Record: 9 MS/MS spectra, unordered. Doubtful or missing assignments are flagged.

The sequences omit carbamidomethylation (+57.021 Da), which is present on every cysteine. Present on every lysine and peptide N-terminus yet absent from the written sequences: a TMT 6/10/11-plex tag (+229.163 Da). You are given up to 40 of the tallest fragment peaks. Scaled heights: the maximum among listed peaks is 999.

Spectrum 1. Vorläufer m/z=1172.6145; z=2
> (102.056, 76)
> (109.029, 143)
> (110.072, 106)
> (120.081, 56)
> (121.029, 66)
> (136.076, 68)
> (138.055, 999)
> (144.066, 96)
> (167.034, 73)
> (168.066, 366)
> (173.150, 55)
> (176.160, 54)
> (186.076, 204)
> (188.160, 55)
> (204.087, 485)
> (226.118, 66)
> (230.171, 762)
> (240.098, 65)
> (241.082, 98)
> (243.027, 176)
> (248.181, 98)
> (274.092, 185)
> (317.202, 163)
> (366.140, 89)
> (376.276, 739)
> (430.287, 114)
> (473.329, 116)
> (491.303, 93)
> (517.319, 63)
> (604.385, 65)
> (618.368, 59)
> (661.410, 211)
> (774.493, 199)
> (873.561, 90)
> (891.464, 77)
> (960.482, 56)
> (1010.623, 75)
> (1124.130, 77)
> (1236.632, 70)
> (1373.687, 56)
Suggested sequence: SLSTSGES[+79.9663]LYHVLGLDK
Confidence: good
Runners-up: SLSTS[+79.9663]GESLYHVLGLDK - speculative
Share of listed intensity explained: 46% | Measured neutral mass: 2343.214 Da
Interpreted peaks (first sequence):
102.056 → Imm-E
110.072 → Imm-H
136.076 → Imm-Y
230.171 → intact tag
317.202 → b1
376.276 → y1
430.287 → b2
491.303 → y2
517.319 → b3
604.385 → y3
618.368 → b4
661.410 → y4
774.493 → y5
873.561 → y6
891.464 → b7
960.482 → b8-H3PO4
1010.623 → y7
1236.632 → b10-H3PO4
1373.687 → b11-H3PO4

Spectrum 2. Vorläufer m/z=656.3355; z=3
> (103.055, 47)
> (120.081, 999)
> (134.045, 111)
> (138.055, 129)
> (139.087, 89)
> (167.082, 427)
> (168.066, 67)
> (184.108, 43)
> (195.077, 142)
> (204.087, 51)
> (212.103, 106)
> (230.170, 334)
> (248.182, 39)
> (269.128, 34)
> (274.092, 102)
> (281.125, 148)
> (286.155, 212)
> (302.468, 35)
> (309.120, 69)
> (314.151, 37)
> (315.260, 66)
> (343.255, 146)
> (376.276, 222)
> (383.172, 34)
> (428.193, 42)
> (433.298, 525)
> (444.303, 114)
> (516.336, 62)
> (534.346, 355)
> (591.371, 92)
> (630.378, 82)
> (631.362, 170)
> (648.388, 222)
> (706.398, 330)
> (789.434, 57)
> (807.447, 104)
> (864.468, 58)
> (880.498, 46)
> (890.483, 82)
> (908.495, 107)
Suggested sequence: LTFDTTFS[+79.9663]PNTGK
Confidence: firm
Runners-up: none close
Share of listed intensity explained: 69% | Measured neutral mass: 1965.985 Da
Interpreted peaks:
120.081 → Imm-F
184.108 → internal PN-CO
212.103 → internal PN
230.170 → intact tag
315.260 → a1
343.255 → b1
376.276 → y1
433.298 → y2
444.303 → b2
516.336 → y3-H2O
534.346 → y3
591.371 → b3
630.378 → y4-H2O
631.362 → y4-NH3
648.388 → y4
706.398 → b4
789.434 → b5-H2O
807.447 → b5
880.498 → a6
890.483 → b6-H2O
908.495 → b6

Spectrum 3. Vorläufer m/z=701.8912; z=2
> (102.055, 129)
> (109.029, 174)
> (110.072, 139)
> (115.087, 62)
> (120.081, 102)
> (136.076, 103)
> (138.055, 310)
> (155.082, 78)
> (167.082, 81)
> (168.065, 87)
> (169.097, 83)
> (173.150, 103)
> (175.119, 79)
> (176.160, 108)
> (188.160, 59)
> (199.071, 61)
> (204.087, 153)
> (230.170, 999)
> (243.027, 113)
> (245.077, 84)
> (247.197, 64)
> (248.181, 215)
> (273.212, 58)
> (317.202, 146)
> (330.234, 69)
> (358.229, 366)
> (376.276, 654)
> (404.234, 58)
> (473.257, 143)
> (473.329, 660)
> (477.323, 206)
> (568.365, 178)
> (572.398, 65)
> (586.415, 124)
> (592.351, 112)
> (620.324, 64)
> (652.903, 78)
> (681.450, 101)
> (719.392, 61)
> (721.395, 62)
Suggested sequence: SSS[+79.9663]FVLPK
Confidence: good
Runners-up: none close
Share of listed intensity explained: 47% | Measured neutral mass: 1401.768 Da
Interpreted peaks:
120.081 → Imm-F
230.170 → intact tag
317.202 → b1
376.276 → y1
404.234 → b2
473.257 → b3-H3PO4
473.329 → y2
586.415 → y3
620.324 → b4-H3PO4
652.903 → prec-H3PO4²⁺
719.392 → b5-H3PO4

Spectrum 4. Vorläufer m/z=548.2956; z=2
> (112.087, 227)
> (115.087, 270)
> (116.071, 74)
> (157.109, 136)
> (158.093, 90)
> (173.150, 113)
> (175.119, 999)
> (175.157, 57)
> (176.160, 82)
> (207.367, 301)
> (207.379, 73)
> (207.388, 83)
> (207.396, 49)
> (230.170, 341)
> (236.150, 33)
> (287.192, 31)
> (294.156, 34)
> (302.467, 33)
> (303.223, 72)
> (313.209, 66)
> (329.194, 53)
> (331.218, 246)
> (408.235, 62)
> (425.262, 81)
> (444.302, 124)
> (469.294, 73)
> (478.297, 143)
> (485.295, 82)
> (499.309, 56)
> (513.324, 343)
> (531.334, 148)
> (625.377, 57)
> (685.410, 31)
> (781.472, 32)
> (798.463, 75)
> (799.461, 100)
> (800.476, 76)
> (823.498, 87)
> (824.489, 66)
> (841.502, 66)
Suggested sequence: TLS[+79.9663]PGRR
Confidence: fair
Runners-up: none close
Measured neutral mass: 1094.577 Da
Interpreted peaks:
112.087 → Imm-R-NH3
157.109 → y1-H2O
158.093 → y1-NH3
175.119 → y1
230.170 → intact tag
303.223 → a1
313.209 → y2-H2O
331.218 → b1
444.302 → b2
485.295 → y4
499.309 → prec-H3PO4²⁺
513.324 → b3-H3PO4
823.498 → b6-H3PO4
824.489 → b6-H3PO4+i

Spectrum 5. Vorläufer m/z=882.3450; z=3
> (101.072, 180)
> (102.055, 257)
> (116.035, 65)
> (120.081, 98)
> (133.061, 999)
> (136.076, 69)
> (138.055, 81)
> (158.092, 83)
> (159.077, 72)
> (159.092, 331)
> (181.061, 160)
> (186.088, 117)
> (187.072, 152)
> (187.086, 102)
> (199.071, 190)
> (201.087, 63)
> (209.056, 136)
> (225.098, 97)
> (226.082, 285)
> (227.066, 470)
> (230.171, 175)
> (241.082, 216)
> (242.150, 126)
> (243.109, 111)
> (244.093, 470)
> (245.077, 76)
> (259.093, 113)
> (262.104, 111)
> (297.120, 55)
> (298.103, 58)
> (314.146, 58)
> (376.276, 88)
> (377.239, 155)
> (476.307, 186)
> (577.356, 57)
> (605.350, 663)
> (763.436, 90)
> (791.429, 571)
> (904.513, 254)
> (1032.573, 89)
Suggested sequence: no confident match
Measured neutral mass: 2644.013 Da

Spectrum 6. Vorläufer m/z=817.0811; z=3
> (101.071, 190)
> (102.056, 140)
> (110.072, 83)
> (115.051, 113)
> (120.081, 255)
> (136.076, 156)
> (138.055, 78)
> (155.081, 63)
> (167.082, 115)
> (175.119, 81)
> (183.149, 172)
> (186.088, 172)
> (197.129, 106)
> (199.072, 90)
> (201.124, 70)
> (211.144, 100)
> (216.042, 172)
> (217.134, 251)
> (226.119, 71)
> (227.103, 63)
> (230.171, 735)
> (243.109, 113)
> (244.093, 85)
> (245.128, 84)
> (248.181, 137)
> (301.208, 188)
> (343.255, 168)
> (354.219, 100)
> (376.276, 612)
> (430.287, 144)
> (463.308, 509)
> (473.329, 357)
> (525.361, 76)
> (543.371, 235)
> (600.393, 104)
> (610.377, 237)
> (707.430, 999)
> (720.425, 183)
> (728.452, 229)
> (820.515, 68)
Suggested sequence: LSLGQY[+79.9663]DNDAGGQLPFSK via the M+1 peak
Confidence: firm
Runners-up: none close
Share of listed intensity explained: 78% | Measured neutral mass: 2448.221 Da (M+1 peak)
Interpreted peaks:
101.071 → Imm-Q
115.051 → internal GG
120.081 → Imm-F
136.076 → Imm-Y
183.149 → internal LP-CO
186.088 → internal GQ
201.124 → internal SL
211.144 → internal LP
216.042 → Imm-Y(ph)
217.134 → internal PF-CO
230.171 → intact tag
243.109 → internal GGQ
244.093 → internal DAG
245.128 → internal PF
343.255 → b1
354.219 → y4²⁺
376.276 → y1
430.287 → b2
463.308 → y2
525.361 → b3-H2O
543.371 → b3
600.393 → b4
610.377 → y3
707.430 → y4
728.452 → b5
820.515 → y5

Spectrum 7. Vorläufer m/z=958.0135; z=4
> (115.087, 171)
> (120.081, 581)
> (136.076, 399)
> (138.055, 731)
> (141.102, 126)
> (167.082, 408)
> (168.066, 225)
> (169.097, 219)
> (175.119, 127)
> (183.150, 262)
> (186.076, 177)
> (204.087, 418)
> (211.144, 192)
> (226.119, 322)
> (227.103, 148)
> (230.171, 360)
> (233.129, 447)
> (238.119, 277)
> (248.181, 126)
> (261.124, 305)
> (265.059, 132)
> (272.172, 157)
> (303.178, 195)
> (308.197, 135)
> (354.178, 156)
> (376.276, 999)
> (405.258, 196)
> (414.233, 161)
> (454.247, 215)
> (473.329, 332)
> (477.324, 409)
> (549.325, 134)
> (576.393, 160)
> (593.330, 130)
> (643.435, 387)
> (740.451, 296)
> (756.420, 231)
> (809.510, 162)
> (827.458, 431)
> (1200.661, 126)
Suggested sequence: unassigned
Measured neutral mass: 3828.025 Da

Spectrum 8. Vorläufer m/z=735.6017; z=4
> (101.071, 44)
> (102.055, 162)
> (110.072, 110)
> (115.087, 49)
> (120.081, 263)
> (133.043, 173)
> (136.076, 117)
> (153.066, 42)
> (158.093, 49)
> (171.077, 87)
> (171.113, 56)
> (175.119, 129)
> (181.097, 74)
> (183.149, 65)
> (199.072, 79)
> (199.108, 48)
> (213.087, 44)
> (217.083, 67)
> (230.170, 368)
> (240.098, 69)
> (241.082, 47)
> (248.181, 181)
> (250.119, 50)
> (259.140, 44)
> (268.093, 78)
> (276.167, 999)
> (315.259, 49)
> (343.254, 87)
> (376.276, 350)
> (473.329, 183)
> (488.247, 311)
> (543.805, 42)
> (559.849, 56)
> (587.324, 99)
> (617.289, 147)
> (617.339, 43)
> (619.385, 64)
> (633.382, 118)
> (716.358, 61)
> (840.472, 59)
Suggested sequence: none found
Measured neutral mass: 2938.378 Da

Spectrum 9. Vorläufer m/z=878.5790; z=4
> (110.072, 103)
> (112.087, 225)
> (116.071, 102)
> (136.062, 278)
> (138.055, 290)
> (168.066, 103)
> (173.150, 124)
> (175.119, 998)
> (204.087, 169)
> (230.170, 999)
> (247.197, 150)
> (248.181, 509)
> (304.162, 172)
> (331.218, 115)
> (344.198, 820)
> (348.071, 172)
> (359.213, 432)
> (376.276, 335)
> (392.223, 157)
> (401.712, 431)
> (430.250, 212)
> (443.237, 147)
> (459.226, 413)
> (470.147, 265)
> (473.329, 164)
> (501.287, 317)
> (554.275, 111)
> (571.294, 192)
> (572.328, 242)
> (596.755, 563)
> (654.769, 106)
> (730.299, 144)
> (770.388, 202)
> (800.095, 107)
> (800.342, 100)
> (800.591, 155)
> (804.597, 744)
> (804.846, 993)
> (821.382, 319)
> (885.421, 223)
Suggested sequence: EAAAES[+79.9663]DRELNEDDS[+79.9663]T[+79.9663]DCDDDVQRER via the M+2 peak
Confidence: firm
Runners-up: none close
Share of listed intensity explained: 57% | Measured neutral mass: 3510.287 Da (M+2 peak)
Interpreted peaks:
112.087 → Imm-R-NH3
175.119 → y1
230.170 → intact tag
304.162 → y2
331.218 → a1
344.198 → y5²⁺
359.213 → b1
401.712 → y6²⁺
430.250 → b2
443.237 → y3-NH3
459.226 → y7²⁺
501.287 → b3
571.294 → y4-NH3
572.328 → b4
596.755 → y9²⁺
770.388 → b6-H3PO4
821.382 → b13-H3PO4²⁺
885.421 → b7-H3PO4

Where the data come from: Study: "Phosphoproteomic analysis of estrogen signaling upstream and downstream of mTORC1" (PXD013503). The sample under study is from Homo sapiens. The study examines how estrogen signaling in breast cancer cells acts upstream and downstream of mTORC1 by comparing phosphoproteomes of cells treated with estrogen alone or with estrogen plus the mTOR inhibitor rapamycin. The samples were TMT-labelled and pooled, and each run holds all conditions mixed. The instrument used was Q Exactive.